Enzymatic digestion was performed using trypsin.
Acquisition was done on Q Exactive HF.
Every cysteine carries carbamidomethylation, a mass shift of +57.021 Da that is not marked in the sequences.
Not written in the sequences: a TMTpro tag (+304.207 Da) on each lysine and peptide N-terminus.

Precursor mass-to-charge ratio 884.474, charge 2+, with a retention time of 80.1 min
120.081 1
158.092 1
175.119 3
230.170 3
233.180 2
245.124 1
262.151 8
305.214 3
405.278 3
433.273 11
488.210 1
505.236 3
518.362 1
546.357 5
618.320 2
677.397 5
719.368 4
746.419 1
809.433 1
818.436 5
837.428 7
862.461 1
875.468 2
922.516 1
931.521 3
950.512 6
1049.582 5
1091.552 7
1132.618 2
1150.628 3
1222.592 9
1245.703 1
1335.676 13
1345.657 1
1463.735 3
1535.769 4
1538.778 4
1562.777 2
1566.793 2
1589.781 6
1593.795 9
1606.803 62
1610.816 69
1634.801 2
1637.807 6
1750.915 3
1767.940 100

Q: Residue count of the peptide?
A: Residues: 13.

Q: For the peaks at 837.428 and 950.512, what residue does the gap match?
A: Gap of 113.084 observed, consistent with residue mass 113.084 for leucine or isoleucine (L/I).

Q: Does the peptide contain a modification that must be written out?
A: No reportable modification.

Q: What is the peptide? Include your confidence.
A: QLMCIVTLGGESR
Reliability: 99%

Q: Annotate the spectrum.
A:
* 1767.940 = precursor+
* 1335.676 = y(12)+
* 433.273 = b(1)+
* 1222.592 = y(11)+
* 262.151 = y(2)+
* 1091.552 = y(10)+
* 837.428 = b(4)+
* 950.512 = b(5)+
* 546.357 = b(2)+
* 1049.582 = b(6)+
* 818.436 = y(8)+
* 677.397 = b(3)+
* 719.368 = y(7)+
* 931.521 = y(9)+
* 175.119 = y(1)+
* 305.214 = intact tag
* 505.236 = y(5)+
* 1150.628 = b(7)+
* 405.278 = a(1)+
* 875.468 = precursor-H2O++
* 618.320 = y(6)+
* 1132.618 = b(7)-H2O+
* 245.124 = y(2)-NH3+
* 1245.703 = b(8)-H2O+
* 922.516 = a(5)+
* 809.433 = a(4)+
* 518.362 = a(2)+
* 488.210 = y(5)-NH3+
* 158.092 = y(1)-NH3+

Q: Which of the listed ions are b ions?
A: b1, b2, b3, b4, b5, b6 and b7.